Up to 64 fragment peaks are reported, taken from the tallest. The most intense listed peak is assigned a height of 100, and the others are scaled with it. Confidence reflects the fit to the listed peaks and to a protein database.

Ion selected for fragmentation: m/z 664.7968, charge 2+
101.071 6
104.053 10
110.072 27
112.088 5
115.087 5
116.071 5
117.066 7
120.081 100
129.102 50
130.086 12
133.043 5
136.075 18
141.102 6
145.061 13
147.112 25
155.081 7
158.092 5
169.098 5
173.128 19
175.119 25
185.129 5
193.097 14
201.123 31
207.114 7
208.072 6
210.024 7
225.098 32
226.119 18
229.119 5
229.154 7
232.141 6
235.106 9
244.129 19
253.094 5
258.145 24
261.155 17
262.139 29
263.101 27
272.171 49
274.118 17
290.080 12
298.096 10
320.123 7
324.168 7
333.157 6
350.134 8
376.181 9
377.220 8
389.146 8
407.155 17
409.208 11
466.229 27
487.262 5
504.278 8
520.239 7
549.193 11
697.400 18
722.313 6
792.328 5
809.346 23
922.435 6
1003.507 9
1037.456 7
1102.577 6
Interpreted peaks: 147.112: y1+, 261.155: y2+, 376.181: y3+, 504.278: y4+, 722.313: y6+, 809.346: y7+, 922.435: y8+, 1037.456: y9+, 145.061: b2+, 407.155: b4+, 520.239: b5+, 129.102: y1-H2O+, 130.086: y1-NH3+, 244.129: y2-NH3+, 274.118: b3-H2O+, 389.146: b4-H2O+, 117.066: a2+, 350.134: int(SFD), 120.081: F immonium
First choice: GSFDISCDKDNK
Certainty: 0.99
PTMs: none
Explained intensity: 39%
Bonds covered: 9 of 11
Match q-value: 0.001
Protein's organism: Homo sapiens
Order not fixed by the main ion series: G1-S2, C7-D8

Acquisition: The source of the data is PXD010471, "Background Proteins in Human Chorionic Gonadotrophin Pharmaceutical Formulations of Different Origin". The sample comes from Homo sapiens. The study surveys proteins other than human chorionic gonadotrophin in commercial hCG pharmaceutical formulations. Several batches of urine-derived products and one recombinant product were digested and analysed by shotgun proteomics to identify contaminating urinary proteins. Proteins were cut into peptides with trypsin. Spectra were acquired by HCD fragmentation; the instrument was Q Exactive.